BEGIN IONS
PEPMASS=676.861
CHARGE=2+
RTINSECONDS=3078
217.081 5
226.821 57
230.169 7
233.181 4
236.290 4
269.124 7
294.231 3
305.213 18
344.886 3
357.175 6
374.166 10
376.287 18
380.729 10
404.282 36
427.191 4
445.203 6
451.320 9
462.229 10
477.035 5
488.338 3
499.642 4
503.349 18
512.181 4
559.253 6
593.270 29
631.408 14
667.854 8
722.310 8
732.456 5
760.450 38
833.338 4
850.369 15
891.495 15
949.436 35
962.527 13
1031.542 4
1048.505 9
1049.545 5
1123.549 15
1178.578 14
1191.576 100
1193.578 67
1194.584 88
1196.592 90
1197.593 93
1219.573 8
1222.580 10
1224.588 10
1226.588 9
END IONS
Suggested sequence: (+304.21)-VVQEMASER
Posterior probability: 99%
Competing matches: none found
Molecular formula: C50[13C]7H98N14[15N]2O19S; Backbone bonds with an ion: 6 of 8; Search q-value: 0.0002; From protein: Shikimate synthase (aroK, Q6MHP6); Neutral mass: 1351.707 Da; Residues the ladder does not order: S7-R9
Peak assignments: 305.213 -> tag ion, 357.175 -> internal VQE, 374.166 -> y(3)-NH3, 376.287 -> a(1), 404.282 -> b(1), 445.203 -> y(4)-NH3, 462.229 -> y(4), 503.349 -> b(2), 593.270 -> y(5), 631.408 -> b(3), 667.854 -> parent-H2O 2+, 722.310 -> y(6), 732.456 -> a(4), 760.450 -> b(4), 833.338 -> y(7)-NH3, 850.369 -> y(7), 891.495 -> b(5), 949.436 -> y(8), 962.527 -> b(6), 1031.542 -> b(7)-H2O

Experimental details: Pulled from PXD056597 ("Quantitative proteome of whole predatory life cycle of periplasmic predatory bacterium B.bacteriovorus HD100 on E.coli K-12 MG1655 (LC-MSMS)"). Sample: Bdellovibrio bacteriovorus HD100. Sample details: strain: HD100 and K-12 MG1655; material: cell pellet; genotype: wild type; medium: Ca/HEPES buffer. Protease for the digest: trypsin. Instrument used: Orbitrap Fusion Lumos.